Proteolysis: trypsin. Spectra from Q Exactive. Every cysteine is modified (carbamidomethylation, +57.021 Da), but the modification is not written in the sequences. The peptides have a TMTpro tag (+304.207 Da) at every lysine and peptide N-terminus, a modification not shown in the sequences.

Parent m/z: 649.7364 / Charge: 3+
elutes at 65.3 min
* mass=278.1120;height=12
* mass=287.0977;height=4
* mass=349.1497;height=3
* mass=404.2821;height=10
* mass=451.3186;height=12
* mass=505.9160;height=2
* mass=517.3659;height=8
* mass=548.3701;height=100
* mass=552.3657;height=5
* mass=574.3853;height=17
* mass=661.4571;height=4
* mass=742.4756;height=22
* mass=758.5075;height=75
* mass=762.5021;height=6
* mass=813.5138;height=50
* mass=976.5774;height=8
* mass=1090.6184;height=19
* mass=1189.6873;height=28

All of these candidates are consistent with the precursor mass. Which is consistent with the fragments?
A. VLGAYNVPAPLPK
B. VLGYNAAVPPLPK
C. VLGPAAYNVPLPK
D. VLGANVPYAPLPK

(C)
Matches among the b and y ions: 8 for A, 8 for B, 12 for C and 8 for D.

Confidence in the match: high, 99%
Explained peaks:
y1+ +K: 451.3186
y2+ +P: 548.3701
y3+ +L: 661.4571
y4+ +P: 758.5075
b1+ +V: 404.2821
b2+ +L: 517.3659
b3+ +G: 574.3853
b5+ +PA: 742.4756
b6+ +A: 813.5138
b7+ +Y: 976.5774
b8+ +N: 1090.6184
b9+ +V: 1189.6873
internal YN: 278.1120
internal AYN: 349.1497